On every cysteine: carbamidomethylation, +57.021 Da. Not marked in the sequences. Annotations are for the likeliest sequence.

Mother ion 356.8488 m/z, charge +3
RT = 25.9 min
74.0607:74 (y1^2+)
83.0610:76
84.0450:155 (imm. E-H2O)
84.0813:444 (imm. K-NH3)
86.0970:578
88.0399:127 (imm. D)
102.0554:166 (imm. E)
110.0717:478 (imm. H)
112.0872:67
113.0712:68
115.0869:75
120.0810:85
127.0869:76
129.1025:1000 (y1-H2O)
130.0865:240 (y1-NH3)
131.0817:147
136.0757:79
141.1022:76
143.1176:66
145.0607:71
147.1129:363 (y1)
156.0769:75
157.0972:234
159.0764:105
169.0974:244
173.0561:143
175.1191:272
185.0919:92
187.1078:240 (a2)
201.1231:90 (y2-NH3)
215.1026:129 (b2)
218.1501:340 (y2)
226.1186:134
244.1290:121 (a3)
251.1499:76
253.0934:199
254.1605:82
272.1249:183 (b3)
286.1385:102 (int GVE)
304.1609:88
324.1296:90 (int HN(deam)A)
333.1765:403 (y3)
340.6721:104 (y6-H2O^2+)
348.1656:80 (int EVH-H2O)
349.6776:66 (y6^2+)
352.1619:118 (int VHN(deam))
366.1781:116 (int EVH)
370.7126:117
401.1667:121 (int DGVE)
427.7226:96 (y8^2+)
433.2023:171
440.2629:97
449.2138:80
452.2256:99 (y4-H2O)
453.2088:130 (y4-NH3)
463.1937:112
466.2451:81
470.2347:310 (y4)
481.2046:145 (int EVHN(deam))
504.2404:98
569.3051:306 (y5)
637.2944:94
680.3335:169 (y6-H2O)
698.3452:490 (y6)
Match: VDGVEVHN(deam)AK, 99%
Mods: deamidation on N8
Formula: C45H73N13O17
Precursor mass error: -0.2 ppm
Backbone bonds with an ion: 8 of 9

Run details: Taxon: Homo sapiens. The technique used to fragment the peptides was HCD.